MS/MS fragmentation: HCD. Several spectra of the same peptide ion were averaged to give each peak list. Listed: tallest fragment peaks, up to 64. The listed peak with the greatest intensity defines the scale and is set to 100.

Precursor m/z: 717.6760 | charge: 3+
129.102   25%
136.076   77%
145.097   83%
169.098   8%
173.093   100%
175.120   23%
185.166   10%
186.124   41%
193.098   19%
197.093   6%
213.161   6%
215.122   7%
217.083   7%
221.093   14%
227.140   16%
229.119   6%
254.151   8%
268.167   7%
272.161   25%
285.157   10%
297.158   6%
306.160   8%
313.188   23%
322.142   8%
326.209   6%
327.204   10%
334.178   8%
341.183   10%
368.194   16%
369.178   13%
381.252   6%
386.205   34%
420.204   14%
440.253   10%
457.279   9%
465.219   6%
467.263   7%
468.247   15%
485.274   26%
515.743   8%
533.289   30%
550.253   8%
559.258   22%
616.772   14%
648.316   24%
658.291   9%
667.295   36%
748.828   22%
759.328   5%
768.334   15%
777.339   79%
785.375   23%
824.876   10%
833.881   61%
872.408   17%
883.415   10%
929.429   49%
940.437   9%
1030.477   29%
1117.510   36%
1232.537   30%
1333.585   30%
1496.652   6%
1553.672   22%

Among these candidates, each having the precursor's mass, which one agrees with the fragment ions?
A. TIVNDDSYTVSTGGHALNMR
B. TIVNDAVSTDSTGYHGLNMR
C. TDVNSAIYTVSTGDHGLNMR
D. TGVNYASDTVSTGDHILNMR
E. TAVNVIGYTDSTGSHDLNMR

Which one? E, TAVNVIGYTDSTGSHDLNMR.

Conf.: 99%
Peak identities: Imm-Y = 136.076; a2 = 145.097; b2 = 173.093; y1 = 175.120; int VI-CO = 185.166; int GY-CO = 193.098; int VI = 213.161; int TD = 217.083; int GY = 221.093; int DL = 229.119; b3-H2O = 254.151; b3 = 272.161; int AVN = 285.157; y2 = 306.160; int VNV = 313.188; int GYT = 322.142; int NVI = 327.204; int IGY = 334.178; b4-H2O = 368.194; b4-NH3 = 369.178; b4 = 386.205; y3 = 420.204; a5 = 457.279; y8^2 = 465.219; b5-H2O = 467.263; b5-NH3 = 468.247; b5 = 485.274; y9^2 = 515.743; y4 = 533.289; y10-H2O^2 = 550.253; y10^2 = 559.258; y11^2 = 616.772; y5 = 648.316; y12-H2O^2 = 658.291; y12^2 = 667.295; y13^2 = 748.828; y14^2 = 777.339; y6 = 785.375; y15-H2O^2 = 824.876; y15^2 = 833.881; y7 = 872.408; y16^2 = 883.415; y8 = 929.429; y17^2 = 940.437; y9 = 1030.477; y10 = 1117.510; y11 = 1232.537; y12 = 1333.585; y13 = 1496.652; y14 = 1553.672